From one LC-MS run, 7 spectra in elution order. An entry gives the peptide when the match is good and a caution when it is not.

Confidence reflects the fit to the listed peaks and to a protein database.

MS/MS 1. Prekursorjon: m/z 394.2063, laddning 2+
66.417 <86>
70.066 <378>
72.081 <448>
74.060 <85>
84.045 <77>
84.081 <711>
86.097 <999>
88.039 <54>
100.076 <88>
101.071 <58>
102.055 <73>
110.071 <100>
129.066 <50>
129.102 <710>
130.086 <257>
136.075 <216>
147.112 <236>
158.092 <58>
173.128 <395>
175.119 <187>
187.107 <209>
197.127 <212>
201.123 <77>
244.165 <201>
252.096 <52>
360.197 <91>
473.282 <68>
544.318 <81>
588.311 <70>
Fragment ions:
y1+ 175.12
y3+ 360.20
y4+ 473.28
y5+ 544.32
y1-NH3+ 158.09
a1+ 101.07
imm. Q-NH3 84.05
imm. L/I 86.10
imm. D 88.04
Hits:
- QDALANR: 0.75

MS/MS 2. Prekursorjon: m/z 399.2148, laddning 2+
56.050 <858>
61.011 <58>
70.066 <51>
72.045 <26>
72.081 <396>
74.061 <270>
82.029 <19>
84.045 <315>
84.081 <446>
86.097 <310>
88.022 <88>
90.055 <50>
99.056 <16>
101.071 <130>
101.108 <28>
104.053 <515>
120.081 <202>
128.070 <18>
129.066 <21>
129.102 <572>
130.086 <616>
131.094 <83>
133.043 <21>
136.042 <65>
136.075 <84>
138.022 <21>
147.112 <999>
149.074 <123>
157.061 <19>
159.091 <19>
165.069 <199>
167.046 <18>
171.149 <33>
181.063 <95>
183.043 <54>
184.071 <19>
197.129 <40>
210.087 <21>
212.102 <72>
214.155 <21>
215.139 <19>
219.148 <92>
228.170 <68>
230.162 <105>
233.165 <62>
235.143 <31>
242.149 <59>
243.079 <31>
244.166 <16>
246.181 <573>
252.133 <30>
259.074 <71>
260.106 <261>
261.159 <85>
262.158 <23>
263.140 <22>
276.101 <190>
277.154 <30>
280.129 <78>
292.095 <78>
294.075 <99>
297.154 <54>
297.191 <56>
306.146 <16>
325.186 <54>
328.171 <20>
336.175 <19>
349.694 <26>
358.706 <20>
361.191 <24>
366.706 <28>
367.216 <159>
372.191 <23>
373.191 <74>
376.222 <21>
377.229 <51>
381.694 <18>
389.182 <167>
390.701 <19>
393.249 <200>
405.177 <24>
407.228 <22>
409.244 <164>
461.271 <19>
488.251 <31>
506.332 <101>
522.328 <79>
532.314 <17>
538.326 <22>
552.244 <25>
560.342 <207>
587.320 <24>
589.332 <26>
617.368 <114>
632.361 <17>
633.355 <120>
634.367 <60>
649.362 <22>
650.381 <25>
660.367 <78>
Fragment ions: -
Hits: no confident match

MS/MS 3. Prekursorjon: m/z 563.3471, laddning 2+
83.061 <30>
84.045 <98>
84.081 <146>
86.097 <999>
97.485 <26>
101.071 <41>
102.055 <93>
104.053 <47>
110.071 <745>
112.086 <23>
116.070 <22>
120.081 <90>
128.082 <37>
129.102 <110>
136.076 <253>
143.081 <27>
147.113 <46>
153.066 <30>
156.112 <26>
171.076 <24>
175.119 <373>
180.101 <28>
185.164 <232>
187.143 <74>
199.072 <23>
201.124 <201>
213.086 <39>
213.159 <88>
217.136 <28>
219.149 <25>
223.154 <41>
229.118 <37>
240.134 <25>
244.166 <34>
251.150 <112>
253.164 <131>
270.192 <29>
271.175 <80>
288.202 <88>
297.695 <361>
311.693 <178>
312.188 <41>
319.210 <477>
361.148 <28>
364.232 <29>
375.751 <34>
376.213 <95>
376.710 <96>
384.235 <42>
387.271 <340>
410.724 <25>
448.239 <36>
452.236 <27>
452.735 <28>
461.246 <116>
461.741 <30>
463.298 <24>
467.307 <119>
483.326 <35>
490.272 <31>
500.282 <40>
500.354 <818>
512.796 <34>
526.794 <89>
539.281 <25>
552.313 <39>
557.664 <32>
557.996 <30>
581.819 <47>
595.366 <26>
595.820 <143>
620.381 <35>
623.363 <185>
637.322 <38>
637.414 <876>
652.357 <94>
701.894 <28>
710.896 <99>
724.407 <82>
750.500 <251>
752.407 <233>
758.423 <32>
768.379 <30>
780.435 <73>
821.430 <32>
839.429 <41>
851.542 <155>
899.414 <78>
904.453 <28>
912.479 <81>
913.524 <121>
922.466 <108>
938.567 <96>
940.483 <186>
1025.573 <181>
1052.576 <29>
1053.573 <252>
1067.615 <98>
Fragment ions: -
Hits: no reliable match

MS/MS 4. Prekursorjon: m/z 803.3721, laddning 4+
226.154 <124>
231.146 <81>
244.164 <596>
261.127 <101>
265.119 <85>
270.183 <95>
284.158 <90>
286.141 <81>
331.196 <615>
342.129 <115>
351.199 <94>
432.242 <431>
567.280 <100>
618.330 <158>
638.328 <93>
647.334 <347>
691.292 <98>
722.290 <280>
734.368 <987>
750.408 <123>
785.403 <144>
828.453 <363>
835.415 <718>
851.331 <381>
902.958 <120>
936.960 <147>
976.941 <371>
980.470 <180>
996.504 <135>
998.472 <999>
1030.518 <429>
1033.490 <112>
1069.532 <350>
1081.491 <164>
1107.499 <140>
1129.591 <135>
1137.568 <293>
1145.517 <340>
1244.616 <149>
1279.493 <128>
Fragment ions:
y2+ 244.16
y7+ 647.33
y8+ 734.37
y9+ 835.42
y10+ 998.47
y11+ 1145.52
b7+ 785.40
b9+ 1069.53
b17++ 976.94
b18++ 1033.49
y2-H2O+ 226.15
y10-H2O+ 980.47
IM(ox) internal 261.13
YT internal 265.12
PED internal 342.13
PKPED internal 567.28
Hits:
- AKDEVELHFPKPEDPAC(mmts)IM(ox)YTSGSTGTPK: 0.90

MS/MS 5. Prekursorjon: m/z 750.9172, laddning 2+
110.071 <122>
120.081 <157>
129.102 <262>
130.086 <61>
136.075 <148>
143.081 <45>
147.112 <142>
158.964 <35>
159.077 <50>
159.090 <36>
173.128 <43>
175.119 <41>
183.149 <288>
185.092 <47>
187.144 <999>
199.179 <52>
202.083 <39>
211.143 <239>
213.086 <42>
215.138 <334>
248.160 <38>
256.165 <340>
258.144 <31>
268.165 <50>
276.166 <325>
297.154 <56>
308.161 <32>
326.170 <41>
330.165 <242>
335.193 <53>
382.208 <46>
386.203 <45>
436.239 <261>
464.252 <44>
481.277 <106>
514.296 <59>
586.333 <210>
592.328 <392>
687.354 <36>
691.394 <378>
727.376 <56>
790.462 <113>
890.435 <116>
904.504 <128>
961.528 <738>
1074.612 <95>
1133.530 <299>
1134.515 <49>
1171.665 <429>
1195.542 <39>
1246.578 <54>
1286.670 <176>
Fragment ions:
y1+ 147.11
y2+ 248.16
b2+ 215.14
b4+ 386.20
y1-H2O+ 129.10
y1-NH3+ 130.09
y13-H2O++ 691.39
b5-H2O+ 481.28
a2+ 187.14
PEV-H2O internal 308.16
PEV internal 326.17
GNIP internal 382.21
Hits:
- TLGNIPEVKTAETK: 0.50

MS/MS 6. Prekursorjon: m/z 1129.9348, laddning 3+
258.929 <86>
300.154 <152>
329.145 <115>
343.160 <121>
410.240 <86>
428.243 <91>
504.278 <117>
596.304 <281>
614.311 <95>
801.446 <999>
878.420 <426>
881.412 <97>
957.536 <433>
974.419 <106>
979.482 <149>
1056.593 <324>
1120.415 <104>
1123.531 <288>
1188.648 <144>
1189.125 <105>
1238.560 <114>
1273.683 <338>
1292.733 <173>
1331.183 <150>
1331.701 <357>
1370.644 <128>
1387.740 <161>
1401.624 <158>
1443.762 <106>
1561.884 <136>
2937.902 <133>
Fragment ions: -
Hits: unknown

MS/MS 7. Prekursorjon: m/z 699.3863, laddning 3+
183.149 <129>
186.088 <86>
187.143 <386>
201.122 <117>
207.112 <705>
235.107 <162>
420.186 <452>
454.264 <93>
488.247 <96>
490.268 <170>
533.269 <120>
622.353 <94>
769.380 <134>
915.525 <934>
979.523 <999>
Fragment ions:
y5+ 622.35
y6+ 769.38
y8+ 979.52
y8++ 490.27
b2+ 235.11
b4+ 420.19
b5+ 533.27
y8-CH4SO+ 915.53
a2+ 207.11
NA internal 186.09
TV internal 201.12
Hits:
- SFNAILGTLTVPIM(ox)FNTLK: 0.90

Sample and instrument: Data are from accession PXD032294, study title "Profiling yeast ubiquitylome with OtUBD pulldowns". Origin (species): Saccharomyces cerevisiae. Sample conditions: material: whole cell lysate, affinity pulldown eluate; medium: YPD; time: mid-exponential phase. The proteins were cleaved with trypsin. Instrument = Q Exactive.